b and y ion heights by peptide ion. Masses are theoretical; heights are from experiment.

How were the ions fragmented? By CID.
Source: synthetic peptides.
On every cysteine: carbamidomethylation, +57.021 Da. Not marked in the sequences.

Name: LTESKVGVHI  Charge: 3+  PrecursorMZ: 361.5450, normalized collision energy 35
132.10 400 [y1] | 184.62 200 [y3++] | 213.13 100 [y4++] | 215.14 2500 [b2] | 262.66 800 [y5++] | 269.16 400 [y2] |
280.16 100 [b5++] | 326.71 1000 [y6++] | 329.69 200 [b6++] | 344.18 400 [b3] | 370.23 1500 [y7++] | 425.25 5497 [y4] |
434.75 9999 [y8++] | 476.27 1800 [b9++] | 485.27 8598 [y9++] | 524.32 400 [y5] | 559.31 200 [b5] | 739.45 200 [y7]

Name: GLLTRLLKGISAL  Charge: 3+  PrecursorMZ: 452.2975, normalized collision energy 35
132.10 200 [y1] | 171.11 300 [b2] | 203.14 100 [y2] | 284.20 100 [b3] | 327.72 200 [b6++] | 384.26 300 [b7++] |
403.26 300 [y4] | 533.36 400 [b10++] | 536.35 1100 [y10++] | 576.88 400 [b11++] | 588.37 300 [y6] | 592.89 3200 [y11++] |
612.40 9999 [b12++] | 701.46 100 [y7] | 767.51 600 [b7]

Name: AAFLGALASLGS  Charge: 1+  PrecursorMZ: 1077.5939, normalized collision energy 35
531.29 833 [b6] | 644.38 3332 [b7] | 715.41 6386 [b8] | 788.45 555 [y9] | 802.45 4443 [b9] | 915.53 8056 [b10] |
935.52 555 [y10] | 972.55 9999 [b11]

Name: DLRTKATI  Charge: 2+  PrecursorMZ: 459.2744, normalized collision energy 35
233.15 600 [y2] | 343.20 300 [b6++] | 345.22 500 [y6++] | 385.22 500 [b3] | 393.73 1899 [b7++] | 401.76 9999 [y7++] |
533.33 100 [y5] | 614.36 900 [b5] | 685.40 800 [b6] | 689.43 200 [y6]

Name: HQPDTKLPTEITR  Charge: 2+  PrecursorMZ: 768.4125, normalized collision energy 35
266.12 2099 [b2] | 389.25 200 [y3] | 478.20 400 [b4] | 479.29 200 [y8++] | 529.81 200 [y9++] | 579.25 100 [b5] |
587.33 100 [y10++] | 635.85 800 [y11++] | 699.88 300 [y12++] | 707.35 600 [b6] | 716.39 1300 [y6] | 820.43 300 [b7] |
829.48 900 [y7] | 957.57 400 [y8] | 1058.62 1100 [y9] | 1147.57 100 [b10] | 1270.70 9999 [y11]

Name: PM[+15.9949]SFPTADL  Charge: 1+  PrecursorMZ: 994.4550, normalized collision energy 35
332.13 400 [b3] | 419.21 100 [y4] | 479.20 3601 [b4] | 516.27 9999 [y5] | 576.25 300 [b5] | 663.33 1999 [y6] |
677.30 500 [b6] | 748.33 2600 [b7] | 750.37 1200 [y7] | 863.36 7797 [b8] | 897.40 100 [y8]

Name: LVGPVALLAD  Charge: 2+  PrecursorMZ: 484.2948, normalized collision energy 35
205.08 900 [y2] | 318.17 1899 [y3] | 367.23 100 [b4] | 431.25 4499 [y4] | 466.30 9999 [b5] | 502.29 2700 [y5] |
537.34 4799 [b6] | 650.42 2500 [b7] | 755.43 300 [y8] | 763.51 1700 [b8] | 834.54 1999 [b9] | 854.50 100 [y9]